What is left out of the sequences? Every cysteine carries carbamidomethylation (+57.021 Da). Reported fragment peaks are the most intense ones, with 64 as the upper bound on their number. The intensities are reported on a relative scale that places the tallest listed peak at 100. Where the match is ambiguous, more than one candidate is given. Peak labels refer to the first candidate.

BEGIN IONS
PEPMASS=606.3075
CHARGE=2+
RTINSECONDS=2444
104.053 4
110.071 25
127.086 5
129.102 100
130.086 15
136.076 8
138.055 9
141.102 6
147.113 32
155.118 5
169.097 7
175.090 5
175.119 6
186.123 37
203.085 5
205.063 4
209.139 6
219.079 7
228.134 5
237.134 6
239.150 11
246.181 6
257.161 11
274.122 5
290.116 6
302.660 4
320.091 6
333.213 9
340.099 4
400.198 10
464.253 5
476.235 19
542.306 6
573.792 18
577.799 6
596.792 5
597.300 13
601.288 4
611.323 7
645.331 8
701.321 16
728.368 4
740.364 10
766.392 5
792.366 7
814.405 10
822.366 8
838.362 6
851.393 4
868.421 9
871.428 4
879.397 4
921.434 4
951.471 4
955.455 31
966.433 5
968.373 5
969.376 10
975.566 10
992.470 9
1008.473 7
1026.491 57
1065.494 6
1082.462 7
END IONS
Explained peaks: 147.113 is y1 +K, 246.181 is y2 +V, 333.213 is y3 +S, 464.253 is y4 +M, 611.323 is y5 +F, 740.364 is y6 +E, 868.421 is y7 +Q, 955.455 is y8 +S, 1026.491 is y9 +A, 577.799 is y10++ +K, 186.123 is b2 +GK, 257.161 is b3 +A, 601.288 is b6 +SQE, 879.397 is b8 +FM, 966.433 is b9 +S, 1065.494 is b10 +V, 129.102 is y1-H2O, 130.086 is y1-NH3, 851.393 is y7-NH3, 1008.473 is y9-H2O, 169.097 is b2-NH3, 239.150 is b3-H2O, 597.300 is parent-H2O++, 219.079 is internal-MS, 104.053 is imm(M)
Interpretation: GKASQEFMSVK
P(correct): 99%
PTMs: none | Monoisotopic mass: 1210.6016 Da | Error: -1.0 ppm | Bond coverage: 10 of 10 | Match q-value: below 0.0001 | Organism: Bacteroides intestinalis | Observed mass: 1210.600 Da | Order taken from the database: none

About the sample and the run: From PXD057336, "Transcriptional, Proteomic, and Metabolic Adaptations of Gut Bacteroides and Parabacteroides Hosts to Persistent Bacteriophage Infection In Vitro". Proteins were proteolysed with trypsin. MS2 spectra: HCD, acquired on Orbitrap Exploris 480.